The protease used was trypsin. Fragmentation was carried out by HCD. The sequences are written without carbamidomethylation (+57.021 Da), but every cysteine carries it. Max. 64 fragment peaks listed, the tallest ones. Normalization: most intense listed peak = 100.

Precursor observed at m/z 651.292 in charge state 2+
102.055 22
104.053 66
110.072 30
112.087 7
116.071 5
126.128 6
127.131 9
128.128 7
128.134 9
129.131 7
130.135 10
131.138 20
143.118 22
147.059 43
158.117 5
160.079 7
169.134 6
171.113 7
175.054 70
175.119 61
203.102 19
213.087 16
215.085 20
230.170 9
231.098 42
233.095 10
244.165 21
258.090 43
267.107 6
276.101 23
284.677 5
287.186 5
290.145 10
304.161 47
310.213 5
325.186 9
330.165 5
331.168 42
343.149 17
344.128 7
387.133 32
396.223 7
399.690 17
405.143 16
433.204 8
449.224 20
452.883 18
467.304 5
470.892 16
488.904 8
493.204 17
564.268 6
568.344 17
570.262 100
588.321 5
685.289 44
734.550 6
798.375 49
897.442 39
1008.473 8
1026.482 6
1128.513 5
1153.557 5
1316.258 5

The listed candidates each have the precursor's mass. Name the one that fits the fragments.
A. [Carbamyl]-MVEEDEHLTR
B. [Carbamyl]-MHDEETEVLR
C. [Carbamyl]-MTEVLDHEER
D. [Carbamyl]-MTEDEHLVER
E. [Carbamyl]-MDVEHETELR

The answer is [Carbamyl]-MTEVLDHEER, option C. Matched b and y ion counts: 3 for A, 3 for B, 15 for C, 9 for D and 3 for E.

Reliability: very high
Peaks accounted for:
- 102.055: immonium E
- 104.053: immonium M
- 110.072: immonium H
- 112.087: immonium R-NH3
- 147.059: a1
- 175.054: b1
- 175.119: y1
- 203.102: internal TE-CO
- 213.087: internal TE-H2O
- 231.098: internal TE
- 258.090: b2-H2O
- 267.107: internal HE
- 276.101: b2
- 304.161: y2
- 330.165: internal TEV
- 343.149: y5++
- 387.133: b3-H2O
- 399.690: y6++
- 405.143: b3
- 433.204: y3
- 449.224: y7++
- 564.268: y9++
- 570.262: y4
- 685.289: y5
- 798.375: y6
- 897.442: y7
- 1008.473: y8-H2O
- 1026.482: y8